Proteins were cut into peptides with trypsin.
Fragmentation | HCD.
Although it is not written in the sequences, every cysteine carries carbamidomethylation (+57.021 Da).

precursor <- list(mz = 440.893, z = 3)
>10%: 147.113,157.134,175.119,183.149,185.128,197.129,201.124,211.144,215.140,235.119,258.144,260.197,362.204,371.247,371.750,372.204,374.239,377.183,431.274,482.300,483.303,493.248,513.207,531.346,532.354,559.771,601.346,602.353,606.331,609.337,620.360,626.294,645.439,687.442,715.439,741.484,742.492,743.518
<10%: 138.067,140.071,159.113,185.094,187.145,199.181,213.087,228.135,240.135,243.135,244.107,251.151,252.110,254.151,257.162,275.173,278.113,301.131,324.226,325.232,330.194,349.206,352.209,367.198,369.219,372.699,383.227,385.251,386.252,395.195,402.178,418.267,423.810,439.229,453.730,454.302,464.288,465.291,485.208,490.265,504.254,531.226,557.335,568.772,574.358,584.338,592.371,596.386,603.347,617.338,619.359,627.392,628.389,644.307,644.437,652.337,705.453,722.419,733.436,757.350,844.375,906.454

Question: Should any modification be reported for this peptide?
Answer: No, none.

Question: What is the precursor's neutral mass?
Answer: The expression (m/z − 1.00728) × 3 evaluates to 1319.657 Da.

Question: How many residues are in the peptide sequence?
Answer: 11 amino acid residues.

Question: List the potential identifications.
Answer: ALETYHLMSQK
Est. probability: 0.99

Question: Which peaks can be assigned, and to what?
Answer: 147.113 [y_1]; 157.134 [a_2]; 559.771 [y_9-H2O^2]; 606.331 [y_5]; 185.128 [b_2]; 362.204 [y_3]; 258.144 [y_2-NH3]; 372.204 [y_6^2]; 493.248 [y_4]; 453.730 [y_7^2]; 504.254 [y_8^2]; 568.772 [y_9^2]; 275.173 [y_2]; 257.162 [y_2-H2O]; 906.454 [y_7]; 402.178 [int. TYH]; 531.226 [int. ETYH]
Further peaks fit a co-eluting peptide: HPIISALK, charge 2, m/z 439.78; its peaks: 235.119 [b_2]; 260.197 [y_2]; 418.267 [y_4]; 619.359 [b_6]; 644.437 [y_6]; 741.484 [y_7]